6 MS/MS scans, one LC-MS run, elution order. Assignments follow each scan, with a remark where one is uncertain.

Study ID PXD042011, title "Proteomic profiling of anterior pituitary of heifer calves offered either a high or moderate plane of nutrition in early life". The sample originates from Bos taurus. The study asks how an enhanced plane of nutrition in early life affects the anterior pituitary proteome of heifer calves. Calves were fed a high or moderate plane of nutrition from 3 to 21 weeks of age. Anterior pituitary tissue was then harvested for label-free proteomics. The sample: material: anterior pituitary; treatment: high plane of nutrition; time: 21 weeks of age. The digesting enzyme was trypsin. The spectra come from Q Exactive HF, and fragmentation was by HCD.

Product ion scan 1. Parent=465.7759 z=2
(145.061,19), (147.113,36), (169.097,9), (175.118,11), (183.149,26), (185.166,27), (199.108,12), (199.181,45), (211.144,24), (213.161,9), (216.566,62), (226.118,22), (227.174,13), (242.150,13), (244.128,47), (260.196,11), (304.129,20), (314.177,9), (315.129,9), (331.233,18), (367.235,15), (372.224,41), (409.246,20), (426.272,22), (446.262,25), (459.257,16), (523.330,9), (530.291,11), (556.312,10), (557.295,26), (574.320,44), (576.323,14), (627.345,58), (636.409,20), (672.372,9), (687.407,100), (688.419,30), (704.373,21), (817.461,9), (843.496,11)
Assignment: LLQMQAVK
Match confidence: 0.85
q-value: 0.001
Protein match: Focadhesin (FOCAD, A0A3Q1MN26)
Fragment ions: 147.11 -> y1, 199.18 -> a2, 227.17 -> b2, 576.32 -> y5, 704.37 -> y6, 817.46 -> y7

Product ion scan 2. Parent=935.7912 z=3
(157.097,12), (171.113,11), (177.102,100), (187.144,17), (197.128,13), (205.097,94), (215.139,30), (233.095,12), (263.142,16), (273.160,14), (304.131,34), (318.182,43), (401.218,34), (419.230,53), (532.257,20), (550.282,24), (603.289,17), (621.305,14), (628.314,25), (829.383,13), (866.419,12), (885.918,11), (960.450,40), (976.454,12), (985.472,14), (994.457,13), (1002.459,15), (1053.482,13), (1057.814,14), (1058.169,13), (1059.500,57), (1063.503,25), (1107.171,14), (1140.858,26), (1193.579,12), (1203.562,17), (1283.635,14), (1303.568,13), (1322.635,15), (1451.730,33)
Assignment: QPSWDPSPVSSSVPAPSPPSITADSPSK
Match confidence: 0.60
Fragment ions: 157.10 -> y3-H2O 2+, 550.28 -> y11 2+, 976.45 -> b9-H2O, 985.47 -> y10-NH3, 994.46 -> b9, 1063.50 -> b10-H2O, 1283.64 -> y13, 1451.73 -> y15

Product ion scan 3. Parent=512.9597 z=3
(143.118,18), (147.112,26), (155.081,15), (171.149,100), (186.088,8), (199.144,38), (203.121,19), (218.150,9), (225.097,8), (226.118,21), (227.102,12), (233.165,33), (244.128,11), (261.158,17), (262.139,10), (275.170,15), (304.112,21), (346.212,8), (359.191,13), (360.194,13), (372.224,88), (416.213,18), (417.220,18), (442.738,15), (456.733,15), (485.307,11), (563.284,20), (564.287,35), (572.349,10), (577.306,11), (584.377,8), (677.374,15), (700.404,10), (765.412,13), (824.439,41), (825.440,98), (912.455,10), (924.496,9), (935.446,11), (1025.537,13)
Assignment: HTIPQIFQAVVQR
Match confidence: 0.75
Fragment ions: 572.35 -> y5, 577.31 -> b5, 700.40 -> y6

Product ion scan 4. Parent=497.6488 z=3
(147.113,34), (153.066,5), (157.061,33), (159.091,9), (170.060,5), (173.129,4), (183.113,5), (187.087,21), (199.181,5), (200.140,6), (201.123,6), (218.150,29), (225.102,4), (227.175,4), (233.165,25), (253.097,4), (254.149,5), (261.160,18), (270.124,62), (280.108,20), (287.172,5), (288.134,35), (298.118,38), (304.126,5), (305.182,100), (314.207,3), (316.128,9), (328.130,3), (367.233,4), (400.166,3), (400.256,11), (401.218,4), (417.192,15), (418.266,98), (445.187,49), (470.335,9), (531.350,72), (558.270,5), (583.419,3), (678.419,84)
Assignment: KLPQVENVLPLLK
Match confidence: 0.90
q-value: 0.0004
Fragment ions: 147.11 -> y1, 470.34 -> y4, 583.42 -> y5
Further peaks fit a co-eluting peptide: EWFLLSAK [z=2] - 218.15 -> y2, 305.18 -> y3, 316.13 -> b2, 418.27 -> y4, 531.35 -> y5, 678.42 -> y6

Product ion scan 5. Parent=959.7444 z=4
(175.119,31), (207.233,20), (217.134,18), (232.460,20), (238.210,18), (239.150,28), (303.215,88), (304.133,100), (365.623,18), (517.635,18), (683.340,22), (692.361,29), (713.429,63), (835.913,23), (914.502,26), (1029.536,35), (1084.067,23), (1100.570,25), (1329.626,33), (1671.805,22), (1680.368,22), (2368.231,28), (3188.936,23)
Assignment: QKTENVLVDEPLIHATTYIPLMDNADSNPVVDKR
Match confidence: 0.90
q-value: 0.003
Protein match: Kinectin 1 (KTN1, A0AAA9SFW6)
Fragment ions: 175.12 -> y1, 239.15 -> b2-H2O, 303.22 -> y2, 683.34 -> y18 3+, 713.43 -> y6, 835.91 -> y15 2+, 914.50 -> y8, 1029.54 -> y9, 1100.57 -> y10, 1329.63 -> y12

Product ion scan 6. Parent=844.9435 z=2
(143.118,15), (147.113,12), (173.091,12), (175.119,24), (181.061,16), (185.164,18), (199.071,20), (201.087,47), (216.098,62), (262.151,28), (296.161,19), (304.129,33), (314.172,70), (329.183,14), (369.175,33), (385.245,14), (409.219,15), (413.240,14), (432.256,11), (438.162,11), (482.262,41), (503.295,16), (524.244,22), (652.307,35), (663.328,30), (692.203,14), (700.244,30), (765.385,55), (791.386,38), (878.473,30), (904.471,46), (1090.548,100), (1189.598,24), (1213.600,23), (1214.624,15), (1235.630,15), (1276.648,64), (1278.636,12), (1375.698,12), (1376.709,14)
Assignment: EALVSVWLQC[Carbamidomethyl]AAVSR
Match confidence: 0.99
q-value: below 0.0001
Protein match: Carboxypeptidase E (CPE, P04836)
Fragment ions: 173.09 -> a2, 175.12 -> y1, 201.09 -> b2, 262.15 -> y2, 296.16 -> b3-H2O, 314.17 -> b3, 329.18 -> int AAVS, 385.25 -> a4, 413.24 -> b4, 432.26 -> y4, 482.26 -> b5-H2O, 503.30 -> y5, 663.33 -> y6, 791.39 -> y7, 904.47 -> y8, 1090.55 -> y9, 1276.65 -> y11